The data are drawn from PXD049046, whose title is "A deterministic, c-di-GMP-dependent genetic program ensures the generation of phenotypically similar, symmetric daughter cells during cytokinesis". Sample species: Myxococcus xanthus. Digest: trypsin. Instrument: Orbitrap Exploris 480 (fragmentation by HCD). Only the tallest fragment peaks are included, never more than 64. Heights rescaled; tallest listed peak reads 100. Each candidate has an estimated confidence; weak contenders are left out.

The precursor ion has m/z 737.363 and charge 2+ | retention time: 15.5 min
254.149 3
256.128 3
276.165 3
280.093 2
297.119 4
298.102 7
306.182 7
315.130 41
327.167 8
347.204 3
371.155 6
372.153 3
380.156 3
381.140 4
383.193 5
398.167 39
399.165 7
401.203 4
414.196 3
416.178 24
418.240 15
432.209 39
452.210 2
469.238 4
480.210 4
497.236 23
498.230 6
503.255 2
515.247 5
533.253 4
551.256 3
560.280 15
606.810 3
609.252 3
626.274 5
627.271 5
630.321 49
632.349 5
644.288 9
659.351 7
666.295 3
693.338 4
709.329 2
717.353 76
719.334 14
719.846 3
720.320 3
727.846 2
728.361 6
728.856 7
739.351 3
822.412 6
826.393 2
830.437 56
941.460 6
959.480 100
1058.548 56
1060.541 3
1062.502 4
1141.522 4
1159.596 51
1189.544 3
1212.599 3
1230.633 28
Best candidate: NEATVELSPDAATR (confidence 0.99)
Elemental formula: C60H100N18O25
Calculated monoisotopic mass: 1472.7107 Da
Intensity explained: 75%
Cleavages seen: 11 of 13
Organism: Myxococcus xanthus
Neutral mass: 1472.711 Da
Order not shown by the fragments: N1-E2, T13-R14
What each peak is:
* 276.165 = y2
* 297.119 = b3-H2O
* 298.102 = b3-NH3
* 315.130 = b3
* 347.204 = y3
* 371.155 = internal SPDA
* 398.167 = b4-H2O
* 401.203 = internal EATV
* 416.178 = b4
* 418.240 = y4
* 497.236 = b5-H2O
* 515.247 = b5
* 606.810 = y12-H2O++
* 626.274 = b6-H2O
* 630.321 = y6
* 644.288 = b6
* 717.353 = y7
* 728.361 = p-H2O++
* 728.856 = p-NH3++
* 826.393 = b8-H2O
* 830.437 = y8
* 941.460 = b9
* 959.480 = y9
* 1058.548 = y10
* 1159.596 = y11
* 1230.633 = y12